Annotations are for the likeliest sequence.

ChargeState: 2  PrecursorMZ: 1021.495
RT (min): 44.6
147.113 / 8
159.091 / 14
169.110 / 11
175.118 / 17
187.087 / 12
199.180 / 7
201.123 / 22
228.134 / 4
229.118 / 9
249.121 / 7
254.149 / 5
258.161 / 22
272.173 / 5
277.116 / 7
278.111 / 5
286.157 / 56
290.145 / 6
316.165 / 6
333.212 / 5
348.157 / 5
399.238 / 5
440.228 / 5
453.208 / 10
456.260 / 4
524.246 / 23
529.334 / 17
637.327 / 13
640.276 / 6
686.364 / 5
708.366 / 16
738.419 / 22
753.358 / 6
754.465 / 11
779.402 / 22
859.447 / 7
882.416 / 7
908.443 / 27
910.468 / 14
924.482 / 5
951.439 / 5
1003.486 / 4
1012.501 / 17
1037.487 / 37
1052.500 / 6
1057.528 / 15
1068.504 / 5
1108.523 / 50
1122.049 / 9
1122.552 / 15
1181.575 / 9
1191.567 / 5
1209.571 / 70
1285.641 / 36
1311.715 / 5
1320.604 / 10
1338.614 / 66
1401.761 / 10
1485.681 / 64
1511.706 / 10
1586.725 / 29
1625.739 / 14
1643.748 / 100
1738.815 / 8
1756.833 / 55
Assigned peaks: 175.118 [y1], 290.145 [y2], 453.208 [y3], 524.246 [y4], 637.327 [y5], 708.366 [y6], 779.402 [y7], 908.443 [y8], 1037.487 [y9], 1108.523 [y10], 1209.571 [y11], 1338.614 [y12], 1485.681 [y13], 1586.725 [y14], 1643.748 [y15], 1756.833 [y16], 286.157 [b2], 399.238 [b3], 456.260 [b4], 1191.567 [y11-H2O], 1320.604 [y12-H2O], 1625.739 [y15-H2O], 1738.815 [y16-H2O], 686.364 [b6-H2O], 258.161 [a2], 249.121 [internal-TF], 277.116 [internal-FE], 159.091 [immonium W]
Sequences that fit:
#1 VWLGTFETAEEAALAYDR (confidence 99%)
PTMs: none | Elemental formula: C93H136N22O30 | Calculated monoisotopic mass: 2040.9793 Da | Intensity explained: 68% | Backbone bonds with an ion: 16 of 17 | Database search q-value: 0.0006 | Neutral mass: 2040.975 Da | Stretches of unproven order: V1-W2

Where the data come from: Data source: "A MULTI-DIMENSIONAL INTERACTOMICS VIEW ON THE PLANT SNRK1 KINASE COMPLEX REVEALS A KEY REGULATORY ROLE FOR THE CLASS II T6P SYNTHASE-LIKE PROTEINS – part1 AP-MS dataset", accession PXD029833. The biological source of the sample is Arabidopsis thaliana. The digestion used trypsin.